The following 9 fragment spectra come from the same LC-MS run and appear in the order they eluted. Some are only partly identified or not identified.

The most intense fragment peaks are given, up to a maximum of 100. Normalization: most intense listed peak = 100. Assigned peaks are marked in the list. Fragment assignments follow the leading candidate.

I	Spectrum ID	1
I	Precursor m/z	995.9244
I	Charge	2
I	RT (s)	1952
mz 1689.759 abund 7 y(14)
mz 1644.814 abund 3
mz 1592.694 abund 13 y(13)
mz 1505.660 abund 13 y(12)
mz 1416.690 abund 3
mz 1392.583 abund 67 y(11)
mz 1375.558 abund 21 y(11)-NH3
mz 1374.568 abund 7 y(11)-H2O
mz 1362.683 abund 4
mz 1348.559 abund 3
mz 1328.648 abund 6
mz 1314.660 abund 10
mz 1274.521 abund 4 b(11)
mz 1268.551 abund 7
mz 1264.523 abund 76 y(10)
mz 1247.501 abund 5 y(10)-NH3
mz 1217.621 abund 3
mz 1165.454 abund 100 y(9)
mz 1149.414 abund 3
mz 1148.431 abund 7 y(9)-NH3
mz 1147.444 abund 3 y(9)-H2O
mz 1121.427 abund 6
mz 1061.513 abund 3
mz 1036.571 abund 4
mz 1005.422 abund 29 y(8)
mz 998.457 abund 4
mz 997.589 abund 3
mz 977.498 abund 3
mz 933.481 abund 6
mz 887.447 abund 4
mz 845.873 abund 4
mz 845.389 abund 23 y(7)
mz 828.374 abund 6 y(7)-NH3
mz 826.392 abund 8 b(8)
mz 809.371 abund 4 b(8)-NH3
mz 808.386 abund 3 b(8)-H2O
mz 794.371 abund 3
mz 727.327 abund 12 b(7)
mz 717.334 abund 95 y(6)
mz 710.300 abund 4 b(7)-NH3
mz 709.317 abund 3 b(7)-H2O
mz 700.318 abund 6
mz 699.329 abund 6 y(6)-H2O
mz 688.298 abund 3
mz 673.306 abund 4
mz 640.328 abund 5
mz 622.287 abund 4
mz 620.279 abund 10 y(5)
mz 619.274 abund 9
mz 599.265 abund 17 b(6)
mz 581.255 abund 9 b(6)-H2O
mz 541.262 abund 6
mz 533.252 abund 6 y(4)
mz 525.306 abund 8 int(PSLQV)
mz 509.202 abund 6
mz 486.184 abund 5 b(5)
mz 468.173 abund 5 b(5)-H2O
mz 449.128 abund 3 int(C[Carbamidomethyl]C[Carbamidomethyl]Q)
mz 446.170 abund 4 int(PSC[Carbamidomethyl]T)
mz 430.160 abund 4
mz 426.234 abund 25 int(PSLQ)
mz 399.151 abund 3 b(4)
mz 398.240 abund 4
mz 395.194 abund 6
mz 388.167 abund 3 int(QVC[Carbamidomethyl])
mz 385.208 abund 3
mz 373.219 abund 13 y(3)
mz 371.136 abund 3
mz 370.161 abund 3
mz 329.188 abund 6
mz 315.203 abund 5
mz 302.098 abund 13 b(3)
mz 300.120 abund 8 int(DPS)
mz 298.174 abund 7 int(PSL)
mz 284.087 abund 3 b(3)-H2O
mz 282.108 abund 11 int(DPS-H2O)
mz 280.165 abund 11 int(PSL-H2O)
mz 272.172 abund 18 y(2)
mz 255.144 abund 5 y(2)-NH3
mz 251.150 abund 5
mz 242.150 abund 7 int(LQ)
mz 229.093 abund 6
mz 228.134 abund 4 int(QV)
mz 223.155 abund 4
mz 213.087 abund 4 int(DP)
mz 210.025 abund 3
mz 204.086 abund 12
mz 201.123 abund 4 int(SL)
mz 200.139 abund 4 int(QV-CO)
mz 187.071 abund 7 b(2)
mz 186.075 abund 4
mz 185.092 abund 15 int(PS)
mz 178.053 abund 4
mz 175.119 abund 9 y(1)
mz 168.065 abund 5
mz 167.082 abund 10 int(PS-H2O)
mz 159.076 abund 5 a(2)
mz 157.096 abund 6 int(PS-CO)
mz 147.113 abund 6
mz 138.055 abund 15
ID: GEDPSLQVC[Carbamidomethyl]C[Carbamidomethyl]QPSC[Carbamidomethyl]TPR, high, 99%
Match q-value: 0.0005

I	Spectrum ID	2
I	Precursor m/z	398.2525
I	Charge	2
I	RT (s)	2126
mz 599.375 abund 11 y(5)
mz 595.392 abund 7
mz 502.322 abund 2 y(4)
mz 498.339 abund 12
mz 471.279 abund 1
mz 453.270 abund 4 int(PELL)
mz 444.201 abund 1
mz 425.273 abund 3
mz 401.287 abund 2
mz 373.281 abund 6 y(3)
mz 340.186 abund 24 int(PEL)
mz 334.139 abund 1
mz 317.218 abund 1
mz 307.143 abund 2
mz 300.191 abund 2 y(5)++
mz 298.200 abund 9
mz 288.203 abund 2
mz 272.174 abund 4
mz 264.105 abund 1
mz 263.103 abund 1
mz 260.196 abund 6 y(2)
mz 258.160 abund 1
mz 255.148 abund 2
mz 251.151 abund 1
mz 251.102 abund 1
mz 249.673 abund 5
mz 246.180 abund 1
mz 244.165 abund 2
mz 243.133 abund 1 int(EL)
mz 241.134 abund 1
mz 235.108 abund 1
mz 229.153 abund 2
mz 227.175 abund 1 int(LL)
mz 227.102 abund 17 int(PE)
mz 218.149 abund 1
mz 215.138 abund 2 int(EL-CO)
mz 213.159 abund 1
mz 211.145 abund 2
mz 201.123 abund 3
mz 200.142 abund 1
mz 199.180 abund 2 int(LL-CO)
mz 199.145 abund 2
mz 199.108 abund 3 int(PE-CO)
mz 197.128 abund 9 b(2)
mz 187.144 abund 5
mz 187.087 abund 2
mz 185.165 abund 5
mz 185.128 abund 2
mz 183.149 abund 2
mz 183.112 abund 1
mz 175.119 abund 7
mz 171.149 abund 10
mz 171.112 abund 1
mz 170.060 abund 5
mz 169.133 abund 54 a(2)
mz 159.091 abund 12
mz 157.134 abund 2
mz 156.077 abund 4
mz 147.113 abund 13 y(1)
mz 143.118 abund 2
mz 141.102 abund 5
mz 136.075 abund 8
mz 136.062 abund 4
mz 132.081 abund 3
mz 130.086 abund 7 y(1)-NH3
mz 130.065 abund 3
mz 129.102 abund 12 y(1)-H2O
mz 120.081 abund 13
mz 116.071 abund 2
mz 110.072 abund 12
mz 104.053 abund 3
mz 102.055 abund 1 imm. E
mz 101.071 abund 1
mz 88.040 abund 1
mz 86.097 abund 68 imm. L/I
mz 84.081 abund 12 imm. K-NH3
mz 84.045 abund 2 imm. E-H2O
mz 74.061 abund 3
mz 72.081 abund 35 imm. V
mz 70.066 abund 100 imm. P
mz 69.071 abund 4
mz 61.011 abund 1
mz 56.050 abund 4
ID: PVPELLK, low, 50%

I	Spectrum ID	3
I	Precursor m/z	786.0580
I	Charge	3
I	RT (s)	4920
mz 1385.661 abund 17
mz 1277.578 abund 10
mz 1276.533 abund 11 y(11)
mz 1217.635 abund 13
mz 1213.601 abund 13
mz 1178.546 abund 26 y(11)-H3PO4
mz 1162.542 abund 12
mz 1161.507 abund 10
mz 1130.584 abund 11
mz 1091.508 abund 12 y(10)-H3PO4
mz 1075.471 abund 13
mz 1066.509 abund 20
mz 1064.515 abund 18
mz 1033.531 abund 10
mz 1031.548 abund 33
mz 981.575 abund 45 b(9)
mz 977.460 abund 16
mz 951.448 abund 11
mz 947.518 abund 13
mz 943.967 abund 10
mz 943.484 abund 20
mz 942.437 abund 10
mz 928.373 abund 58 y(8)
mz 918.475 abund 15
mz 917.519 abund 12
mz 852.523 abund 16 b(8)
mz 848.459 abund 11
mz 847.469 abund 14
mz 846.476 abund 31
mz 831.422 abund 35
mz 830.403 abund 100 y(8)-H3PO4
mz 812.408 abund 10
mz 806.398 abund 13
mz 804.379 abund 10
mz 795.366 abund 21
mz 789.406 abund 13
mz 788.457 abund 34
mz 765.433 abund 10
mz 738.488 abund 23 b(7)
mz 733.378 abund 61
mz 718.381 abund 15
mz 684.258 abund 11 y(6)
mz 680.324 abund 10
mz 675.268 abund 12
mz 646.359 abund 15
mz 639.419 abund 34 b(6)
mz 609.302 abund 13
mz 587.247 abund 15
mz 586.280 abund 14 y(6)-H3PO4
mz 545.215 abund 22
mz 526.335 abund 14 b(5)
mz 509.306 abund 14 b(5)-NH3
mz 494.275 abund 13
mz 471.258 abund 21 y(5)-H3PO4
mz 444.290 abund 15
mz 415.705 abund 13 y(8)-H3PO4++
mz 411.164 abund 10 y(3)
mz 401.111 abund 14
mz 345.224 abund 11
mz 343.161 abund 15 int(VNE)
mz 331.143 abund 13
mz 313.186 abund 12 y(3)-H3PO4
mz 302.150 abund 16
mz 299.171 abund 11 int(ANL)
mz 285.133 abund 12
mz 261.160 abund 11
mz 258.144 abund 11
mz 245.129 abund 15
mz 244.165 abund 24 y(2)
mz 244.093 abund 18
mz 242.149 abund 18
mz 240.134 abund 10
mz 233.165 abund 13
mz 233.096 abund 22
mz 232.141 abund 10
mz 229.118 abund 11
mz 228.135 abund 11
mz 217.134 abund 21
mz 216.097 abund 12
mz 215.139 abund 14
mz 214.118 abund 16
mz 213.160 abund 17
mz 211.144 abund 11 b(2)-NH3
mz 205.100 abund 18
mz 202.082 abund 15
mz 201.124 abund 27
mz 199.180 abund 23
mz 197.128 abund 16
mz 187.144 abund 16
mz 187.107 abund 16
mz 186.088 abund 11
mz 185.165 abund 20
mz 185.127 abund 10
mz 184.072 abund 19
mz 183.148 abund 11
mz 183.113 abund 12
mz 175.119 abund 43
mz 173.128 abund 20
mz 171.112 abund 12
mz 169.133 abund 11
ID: KVANLIVNEVSNFPFDSAS[Phospho]PK, high, 98%
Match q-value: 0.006

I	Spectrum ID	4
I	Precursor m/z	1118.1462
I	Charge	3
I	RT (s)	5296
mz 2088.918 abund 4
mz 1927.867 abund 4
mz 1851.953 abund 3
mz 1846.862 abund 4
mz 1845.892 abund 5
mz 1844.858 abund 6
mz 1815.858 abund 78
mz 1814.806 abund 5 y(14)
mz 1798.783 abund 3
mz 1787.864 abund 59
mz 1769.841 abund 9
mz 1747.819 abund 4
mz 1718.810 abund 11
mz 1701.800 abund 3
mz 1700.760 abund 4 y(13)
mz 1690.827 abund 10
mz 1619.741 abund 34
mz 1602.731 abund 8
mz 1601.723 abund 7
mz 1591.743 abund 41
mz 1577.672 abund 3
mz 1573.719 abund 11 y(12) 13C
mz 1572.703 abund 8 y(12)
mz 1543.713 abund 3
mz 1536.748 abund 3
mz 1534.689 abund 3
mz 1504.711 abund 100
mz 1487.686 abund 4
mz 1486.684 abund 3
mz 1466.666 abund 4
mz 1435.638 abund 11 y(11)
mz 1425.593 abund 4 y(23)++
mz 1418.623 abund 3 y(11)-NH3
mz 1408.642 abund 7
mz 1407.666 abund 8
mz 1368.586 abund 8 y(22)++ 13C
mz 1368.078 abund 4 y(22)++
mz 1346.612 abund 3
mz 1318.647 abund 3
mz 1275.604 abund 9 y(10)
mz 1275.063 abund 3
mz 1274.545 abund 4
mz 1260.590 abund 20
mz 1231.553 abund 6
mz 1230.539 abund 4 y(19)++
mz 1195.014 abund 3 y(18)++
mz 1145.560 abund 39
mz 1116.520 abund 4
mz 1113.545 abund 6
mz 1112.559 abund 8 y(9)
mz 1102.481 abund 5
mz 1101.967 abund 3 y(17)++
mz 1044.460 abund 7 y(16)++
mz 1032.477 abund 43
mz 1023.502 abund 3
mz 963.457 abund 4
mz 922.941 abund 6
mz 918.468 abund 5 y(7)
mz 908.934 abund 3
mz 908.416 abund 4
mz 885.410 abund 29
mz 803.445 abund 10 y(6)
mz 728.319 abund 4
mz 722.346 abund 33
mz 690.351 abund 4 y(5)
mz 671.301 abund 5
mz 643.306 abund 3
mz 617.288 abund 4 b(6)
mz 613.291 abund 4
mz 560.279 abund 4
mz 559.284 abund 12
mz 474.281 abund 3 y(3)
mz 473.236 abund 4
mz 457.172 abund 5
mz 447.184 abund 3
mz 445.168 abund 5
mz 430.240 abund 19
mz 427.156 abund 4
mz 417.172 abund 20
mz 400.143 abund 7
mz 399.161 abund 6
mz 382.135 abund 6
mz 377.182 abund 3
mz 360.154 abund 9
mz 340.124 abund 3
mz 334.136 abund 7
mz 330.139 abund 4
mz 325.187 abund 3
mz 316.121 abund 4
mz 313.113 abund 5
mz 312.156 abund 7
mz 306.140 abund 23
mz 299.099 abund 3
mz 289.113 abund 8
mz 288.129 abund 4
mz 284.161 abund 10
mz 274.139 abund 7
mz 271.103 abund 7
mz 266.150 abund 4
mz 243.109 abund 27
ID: VVSSEN[Deamidated]GMSAWDSWNQHC[Carbamidomethyl]YGHDLSEWLR picked at isotope +1, fairly high, 90%

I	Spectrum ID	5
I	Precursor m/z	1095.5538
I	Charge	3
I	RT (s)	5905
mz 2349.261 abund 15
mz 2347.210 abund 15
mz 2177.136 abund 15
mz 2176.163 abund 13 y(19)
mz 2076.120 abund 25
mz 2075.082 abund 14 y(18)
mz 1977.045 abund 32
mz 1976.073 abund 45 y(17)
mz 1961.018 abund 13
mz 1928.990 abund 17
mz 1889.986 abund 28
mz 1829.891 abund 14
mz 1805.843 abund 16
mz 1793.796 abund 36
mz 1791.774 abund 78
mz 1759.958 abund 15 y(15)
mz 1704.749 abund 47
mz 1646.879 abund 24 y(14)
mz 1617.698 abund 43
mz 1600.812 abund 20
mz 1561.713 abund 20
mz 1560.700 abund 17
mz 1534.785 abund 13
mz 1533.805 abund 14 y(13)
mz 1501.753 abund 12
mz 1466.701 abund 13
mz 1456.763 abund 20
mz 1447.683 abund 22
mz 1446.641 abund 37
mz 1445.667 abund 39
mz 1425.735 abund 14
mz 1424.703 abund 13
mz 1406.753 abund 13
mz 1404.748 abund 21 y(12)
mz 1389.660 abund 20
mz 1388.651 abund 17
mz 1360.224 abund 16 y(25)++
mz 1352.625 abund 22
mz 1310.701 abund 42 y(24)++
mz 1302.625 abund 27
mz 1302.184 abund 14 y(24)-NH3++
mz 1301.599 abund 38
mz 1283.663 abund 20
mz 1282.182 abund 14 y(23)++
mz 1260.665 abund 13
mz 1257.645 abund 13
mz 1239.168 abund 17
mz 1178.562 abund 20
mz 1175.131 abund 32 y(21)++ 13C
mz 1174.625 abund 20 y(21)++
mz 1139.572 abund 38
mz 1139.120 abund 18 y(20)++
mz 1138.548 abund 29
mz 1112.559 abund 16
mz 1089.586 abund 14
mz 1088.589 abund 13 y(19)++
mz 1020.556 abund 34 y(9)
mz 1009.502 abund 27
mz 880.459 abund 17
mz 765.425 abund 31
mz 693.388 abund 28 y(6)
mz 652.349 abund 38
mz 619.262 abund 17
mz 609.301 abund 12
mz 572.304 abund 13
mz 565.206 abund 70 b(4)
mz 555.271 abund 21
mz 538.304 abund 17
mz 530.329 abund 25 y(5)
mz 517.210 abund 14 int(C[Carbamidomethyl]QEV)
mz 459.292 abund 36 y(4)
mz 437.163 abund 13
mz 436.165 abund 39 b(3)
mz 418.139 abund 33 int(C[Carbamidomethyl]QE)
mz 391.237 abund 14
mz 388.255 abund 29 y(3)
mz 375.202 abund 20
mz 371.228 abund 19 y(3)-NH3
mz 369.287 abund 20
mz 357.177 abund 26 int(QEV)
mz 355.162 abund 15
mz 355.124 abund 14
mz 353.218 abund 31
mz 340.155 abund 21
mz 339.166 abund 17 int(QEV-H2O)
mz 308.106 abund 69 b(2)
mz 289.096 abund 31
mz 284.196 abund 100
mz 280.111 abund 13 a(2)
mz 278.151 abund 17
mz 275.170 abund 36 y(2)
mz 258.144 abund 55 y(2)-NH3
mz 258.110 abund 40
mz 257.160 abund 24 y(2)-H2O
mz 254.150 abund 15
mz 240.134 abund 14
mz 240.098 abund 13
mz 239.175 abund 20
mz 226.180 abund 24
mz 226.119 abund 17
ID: FC[Carbamidomethyl]QEVGSQATTVSEILELRDPMVYAAIQK picked at isotope +1, high, 99%
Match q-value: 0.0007

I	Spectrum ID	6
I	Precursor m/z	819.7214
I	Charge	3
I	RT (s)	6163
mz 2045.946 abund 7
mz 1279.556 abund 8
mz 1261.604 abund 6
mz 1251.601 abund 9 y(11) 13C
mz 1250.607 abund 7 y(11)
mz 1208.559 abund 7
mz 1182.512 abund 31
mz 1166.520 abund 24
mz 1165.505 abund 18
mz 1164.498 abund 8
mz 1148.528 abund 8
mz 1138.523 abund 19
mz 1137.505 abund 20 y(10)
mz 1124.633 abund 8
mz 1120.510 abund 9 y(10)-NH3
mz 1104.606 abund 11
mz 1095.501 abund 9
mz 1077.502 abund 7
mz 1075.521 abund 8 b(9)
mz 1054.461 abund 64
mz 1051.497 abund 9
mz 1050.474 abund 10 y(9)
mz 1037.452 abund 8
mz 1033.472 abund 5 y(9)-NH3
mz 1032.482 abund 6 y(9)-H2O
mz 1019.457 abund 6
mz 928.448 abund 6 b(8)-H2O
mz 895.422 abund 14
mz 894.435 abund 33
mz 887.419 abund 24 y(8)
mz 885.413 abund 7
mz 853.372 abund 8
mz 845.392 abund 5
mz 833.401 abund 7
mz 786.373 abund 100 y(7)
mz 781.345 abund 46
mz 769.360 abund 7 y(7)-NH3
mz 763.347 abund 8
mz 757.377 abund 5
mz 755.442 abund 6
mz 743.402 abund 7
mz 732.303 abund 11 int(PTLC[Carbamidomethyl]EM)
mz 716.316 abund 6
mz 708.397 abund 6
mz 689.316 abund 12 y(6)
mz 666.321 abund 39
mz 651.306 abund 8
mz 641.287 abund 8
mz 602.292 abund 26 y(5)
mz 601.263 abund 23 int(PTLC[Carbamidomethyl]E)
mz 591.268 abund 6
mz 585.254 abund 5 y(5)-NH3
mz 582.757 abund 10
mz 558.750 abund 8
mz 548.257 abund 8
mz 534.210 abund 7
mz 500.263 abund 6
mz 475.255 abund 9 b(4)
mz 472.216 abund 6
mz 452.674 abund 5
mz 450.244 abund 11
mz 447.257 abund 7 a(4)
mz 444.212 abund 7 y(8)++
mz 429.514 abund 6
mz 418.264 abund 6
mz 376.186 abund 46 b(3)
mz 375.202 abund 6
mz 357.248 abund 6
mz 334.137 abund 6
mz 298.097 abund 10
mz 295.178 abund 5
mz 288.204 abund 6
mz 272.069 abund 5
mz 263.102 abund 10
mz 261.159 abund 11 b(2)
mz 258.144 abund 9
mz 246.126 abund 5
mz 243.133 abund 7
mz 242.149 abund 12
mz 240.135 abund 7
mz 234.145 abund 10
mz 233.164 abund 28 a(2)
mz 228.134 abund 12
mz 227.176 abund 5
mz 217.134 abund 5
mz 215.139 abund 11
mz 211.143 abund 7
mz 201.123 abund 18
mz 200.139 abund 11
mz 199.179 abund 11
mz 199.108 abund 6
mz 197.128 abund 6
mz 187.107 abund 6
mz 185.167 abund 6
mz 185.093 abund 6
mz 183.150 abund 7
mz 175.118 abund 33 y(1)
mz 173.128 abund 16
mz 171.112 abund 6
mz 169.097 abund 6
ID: FIDVPTLC[Carbamidomethyl]EMLSYTPSPSQDR picked at isotope +1, high, 99%
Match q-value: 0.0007

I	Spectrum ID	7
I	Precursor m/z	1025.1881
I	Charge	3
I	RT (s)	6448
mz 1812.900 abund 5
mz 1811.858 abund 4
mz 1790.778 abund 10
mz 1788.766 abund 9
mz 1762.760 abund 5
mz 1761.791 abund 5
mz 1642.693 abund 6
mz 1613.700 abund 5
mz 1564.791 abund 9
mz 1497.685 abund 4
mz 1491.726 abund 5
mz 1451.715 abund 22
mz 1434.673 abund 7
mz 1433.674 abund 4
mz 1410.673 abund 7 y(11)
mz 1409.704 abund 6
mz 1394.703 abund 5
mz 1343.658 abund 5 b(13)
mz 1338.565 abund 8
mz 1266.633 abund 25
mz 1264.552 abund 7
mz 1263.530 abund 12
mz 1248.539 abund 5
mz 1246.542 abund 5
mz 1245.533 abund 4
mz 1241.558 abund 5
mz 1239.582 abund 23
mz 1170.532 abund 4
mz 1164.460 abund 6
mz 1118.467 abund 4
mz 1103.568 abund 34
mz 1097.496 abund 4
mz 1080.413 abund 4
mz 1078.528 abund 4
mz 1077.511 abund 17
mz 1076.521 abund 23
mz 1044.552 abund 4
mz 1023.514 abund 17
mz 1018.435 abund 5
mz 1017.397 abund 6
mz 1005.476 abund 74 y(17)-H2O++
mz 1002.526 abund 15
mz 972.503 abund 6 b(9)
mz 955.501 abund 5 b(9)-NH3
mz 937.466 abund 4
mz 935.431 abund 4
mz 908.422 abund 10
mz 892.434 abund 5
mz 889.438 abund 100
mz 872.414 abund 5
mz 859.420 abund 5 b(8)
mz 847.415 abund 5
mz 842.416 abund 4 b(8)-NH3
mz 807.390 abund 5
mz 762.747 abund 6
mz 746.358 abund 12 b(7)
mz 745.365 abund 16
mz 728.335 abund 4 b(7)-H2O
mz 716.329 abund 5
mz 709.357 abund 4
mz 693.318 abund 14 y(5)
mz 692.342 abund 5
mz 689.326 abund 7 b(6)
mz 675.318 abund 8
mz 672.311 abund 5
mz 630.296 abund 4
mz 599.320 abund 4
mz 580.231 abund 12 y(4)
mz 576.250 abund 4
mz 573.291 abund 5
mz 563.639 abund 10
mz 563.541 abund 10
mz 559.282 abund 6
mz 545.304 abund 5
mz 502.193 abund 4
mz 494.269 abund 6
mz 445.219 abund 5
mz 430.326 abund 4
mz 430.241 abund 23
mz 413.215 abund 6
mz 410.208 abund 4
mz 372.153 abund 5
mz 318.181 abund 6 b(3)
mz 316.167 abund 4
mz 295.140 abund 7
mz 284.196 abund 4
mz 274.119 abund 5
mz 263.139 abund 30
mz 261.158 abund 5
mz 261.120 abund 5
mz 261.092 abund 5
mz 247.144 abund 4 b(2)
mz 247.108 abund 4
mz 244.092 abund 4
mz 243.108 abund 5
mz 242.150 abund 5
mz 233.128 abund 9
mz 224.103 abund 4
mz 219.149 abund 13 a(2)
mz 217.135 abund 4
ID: FVAENQGLIAGNEFLGQYTLP[Oxidation]VLC[Carbamidomethyl]MNR picked at isotope +3, very low, 30%

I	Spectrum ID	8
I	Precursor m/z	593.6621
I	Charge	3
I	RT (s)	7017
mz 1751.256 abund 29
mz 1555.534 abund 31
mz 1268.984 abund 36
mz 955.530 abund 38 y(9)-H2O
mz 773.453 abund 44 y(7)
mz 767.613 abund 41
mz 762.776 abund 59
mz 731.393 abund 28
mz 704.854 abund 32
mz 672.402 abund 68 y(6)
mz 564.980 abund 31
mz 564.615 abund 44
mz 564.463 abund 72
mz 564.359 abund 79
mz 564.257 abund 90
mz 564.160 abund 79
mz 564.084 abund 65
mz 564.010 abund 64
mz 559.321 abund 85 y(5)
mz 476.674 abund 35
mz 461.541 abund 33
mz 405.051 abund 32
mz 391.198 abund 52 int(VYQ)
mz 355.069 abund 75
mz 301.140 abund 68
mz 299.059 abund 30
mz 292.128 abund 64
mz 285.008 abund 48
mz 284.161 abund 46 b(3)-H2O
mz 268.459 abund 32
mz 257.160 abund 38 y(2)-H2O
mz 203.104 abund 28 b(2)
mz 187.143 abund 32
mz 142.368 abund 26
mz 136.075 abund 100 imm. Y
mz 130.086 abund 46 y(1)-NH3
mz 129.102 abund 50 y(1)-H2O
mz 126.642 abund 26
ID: TTVYQVLAETLGNLQK picked at isotope +1, fairly high, 90%
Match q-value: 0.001

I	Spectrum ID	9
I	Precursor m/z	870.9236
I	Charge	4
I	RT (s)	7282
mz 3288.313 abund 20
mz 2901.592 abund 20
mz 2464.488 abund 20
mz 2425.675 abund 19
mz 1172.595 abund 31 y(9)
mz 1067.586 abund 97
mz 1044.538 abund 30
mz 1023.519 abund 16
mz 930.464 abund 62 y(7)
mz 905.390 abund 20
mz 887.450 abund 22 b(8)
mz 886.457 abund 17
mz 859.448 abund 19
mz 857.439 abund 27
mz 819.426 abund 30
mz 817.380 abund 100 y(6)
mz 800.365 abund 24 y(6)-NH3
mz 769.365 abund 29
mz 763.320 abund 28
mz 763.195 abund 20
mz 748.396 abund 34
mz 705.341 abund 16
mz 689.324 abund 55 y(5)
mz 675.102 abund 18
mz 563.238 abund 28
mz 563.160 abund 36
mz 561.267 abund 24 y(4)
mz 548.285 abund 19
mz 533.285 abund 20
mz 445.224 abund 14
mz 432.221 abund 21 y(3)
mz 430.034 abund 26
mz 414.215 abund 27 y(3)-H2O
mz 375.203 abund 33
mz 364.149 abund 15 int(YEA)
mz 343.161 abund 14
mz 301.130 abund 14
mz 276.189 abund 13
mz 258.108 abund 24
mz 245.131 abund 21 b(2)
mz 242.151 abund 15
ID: MIIAQMQALQELYEASETEQELLQQEQER picked at isotope +1, fairly high, 90%
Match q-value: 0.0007

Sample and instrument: Material from Ovis aries was analysed. Label-free shotgun proteomics of sperm from tropically adapted hair rams classified as high or low semen freezability based on the loss of post-thaw motility. Each ram contributed two pooled sperm samples, from odd- and even-numbered collection days, each run in technical duplicate. The aim was to find proteins linked to sperm cryotolerance. Conditions of this sample: strain: hair sheep. Proteolytic enzyme: trypsin. The data come from Q Exactive Plus.